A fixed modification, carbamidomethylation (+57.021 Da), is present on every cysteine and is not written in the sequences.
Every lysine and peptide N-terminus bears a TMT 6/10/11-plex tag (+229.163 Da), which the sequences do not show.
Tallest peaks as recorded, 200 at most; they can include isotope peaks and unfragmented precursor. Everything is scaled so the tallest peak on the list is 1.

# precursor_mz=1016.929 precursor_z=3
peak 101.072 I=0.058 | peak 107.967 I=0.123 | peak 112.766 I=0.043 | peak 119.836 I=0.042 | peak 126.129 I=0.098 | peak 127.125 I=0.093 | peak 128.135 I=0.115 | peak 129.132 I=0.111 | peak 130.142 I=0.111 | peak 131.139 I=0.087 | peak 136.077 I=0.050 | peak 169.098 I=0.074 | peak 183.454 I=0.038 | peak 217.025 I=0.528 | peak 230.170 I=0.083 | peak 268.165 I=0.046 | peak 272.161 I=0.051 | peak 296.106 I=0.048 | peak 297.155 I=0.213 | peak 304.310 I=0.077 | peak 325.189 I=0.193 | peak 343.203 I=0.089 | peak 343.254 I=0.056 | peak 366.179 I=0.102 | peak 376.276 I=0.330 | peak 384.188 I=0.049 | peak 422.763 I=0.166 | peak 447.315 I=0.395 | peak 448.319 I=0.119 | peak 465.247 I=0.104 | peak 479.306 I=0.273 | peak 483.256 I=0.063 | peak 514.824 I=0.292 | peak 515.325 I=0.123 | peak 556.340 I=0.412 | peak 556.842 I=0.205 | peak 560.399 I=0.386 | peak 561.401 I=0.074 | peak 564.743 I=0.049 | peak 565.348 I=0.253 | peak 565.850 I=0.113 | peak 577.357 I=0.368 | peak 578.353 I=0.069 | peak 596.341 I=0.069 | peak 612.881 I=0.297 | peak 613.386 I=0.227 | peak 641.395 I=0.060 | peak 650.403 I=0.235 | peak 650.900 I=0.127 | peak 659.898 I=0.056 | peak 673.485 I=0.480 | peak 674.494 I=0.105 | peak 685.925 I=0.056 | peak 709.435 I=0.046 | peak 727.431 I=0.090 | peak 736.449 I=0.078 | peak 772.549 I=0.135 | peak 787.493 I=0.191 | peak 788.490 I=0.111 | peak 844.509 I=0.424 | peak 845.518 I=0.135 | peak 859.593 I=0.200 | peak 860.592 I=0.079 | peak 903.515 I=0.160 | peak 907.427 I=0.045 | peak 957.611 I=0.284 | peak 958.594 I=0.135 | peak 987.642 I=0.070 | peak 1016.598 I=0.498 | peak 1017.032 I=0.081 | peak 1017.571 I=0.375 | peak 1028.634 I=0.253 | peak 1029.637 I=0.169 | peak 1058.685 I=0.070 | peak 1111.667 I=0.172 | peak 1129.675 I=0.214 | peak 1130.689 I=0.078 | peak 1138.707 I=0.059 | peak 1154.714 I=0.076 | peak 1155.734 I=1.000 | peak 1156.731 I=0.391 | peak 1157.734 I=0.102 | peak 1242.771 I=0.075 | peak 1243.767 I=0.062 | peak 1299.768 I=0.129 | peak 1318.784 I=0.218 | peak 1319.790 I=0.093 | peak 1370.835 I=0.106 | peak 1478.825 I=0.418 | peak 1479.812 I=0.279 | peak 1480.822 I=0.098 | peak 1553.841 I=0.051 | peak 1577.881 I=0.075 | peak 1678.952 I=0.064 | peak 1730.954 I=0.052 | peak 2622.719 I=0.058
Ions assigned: 376.276: y1+, 447.315: y2+, 560.399: y3+, 673.485: y4+, 772.549: y5+, 859.593: y6+, 987.642: y7+, 1058.685: y8+, 1155.734: y9+, 1318.784: y10+, 659.898: y10++, 1478.825: y11+, 1577.881: y12+, 1678.952: y13+, 343.254: b1+, 577.357: b3+, 787.493: b5+, 844.509: b6+, 957.611: b7+, 1028.634: b8+, 1129.675: b9+, 1242.771: b10+, 1299.768: b11+, 1370.835: b12+, 1730.954: b15+, 1138.707: y9-NH3+, 1111.667: b9-H2O+, 169.098: internal-PA, 268.165: internal-PLG, 272.161: internal-TLG, 297.155: internal-PAQ, 384.188: internal-PAQS, 483.256: internal-PAQSV, 596.341: internal-PAQSVI, 101.072: imm(Q), 136.077: imm(Y), 230.170: whole tag, 126.129: tag reporter, 127.125: tag reporter, 128.135: tag reporter, 129.132: tag reporter, 130.142: tag reporter, 131.139: tag reporter, 448.319: y2+ iso1, 561.401: y3+ iso1, 674.494: y4+ iso1, 788.490: b5+ iso1, 845.518: b6+ iso1, 860.592: y6+ iso1, 1029.637: b8+ iso1, 1156.731: y9+ iso1, 1157.734: y9+ iso2, 1243.767: b10+ iso1, 1319.790: y10+ iso1
Candidate: IAYPLGLATLGATVCYPAQSVIIAK 0.99
Matched intensity: 58%
Bond coverage: 22 of 24
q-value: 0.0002

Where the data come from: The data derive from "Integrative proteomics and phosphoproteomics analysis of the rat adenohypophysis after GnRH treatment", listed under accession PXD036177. Species: Rattus norvegicus. Sample conditions: material: adenohypophysis; multiplexed conditions: negative control and GnRH (gonadorelin) treated. Cleavage enzyme: trypsin. The spectra come from Q Exactive HF, and fragmentation was by HCD.